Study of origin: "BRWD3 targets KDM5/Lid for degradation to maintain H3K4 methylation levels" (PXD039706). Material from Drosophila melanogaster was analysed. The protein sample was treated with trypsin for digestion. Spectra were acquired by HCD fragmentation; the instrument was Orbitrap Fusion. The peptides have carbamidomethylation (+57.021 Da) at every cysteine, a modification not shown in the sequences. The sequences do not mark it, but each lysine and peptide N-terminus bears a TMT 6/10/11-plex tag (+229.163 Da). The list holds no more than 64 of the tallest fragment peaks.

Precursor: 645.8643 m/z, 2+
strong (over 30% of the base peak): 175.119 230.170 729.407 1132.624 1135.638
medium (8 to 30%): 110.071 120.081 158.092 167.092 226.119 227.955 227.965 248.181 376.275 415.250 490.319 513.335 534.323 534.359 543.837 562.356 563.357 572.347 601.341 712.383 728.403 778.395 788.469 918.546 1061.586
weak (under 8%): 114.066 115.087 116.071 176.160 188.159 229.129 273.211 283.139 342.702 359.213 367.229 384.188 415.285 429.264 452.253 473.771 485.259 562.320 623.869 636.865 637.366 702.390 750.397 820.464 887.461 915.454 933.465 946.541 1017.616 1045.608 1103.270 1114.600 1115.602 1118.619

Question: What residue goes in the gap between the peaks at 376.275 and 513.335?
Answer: The residue matching the gap of 137.060 is histidine (H), residue mass 137.059.

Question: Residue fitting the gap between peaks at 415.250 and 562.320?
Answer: Here the gap is 147.070, a match for phenylalanine (F) with its residue mass of 147.068.

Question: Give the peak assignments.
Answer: imm. H 110.071, imm. F 120.081, cleaved tag 230.170, a(1) 273.211, y(1) 376.275, b(2) 415.250, y(2) 513.335, a(3) 534.323, b(3) 562.320, p-H2O^2 636.865, p-H2O^2 13C 637.366, y(4)-NH3 712.383, y(4) 729.407, a(5) 750.397, b(5) 778.395, a(6) 887.461, b(6) 915.454

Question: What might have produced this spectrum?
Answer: ANFSEHK
Conf.: 85%

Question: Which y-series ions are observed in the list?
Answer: y1, y2 and y4.

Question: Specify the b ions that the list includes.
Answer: b2, b3, b5 and b6.

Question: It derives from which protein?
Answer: Large ribosomal subunit protein eL6 (RpL6, Q9V9W3), residues 101 to 107.

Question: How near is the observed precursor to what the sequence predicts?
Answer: The computed m/z is 645.8640; the error is therefore +0.5 ppm.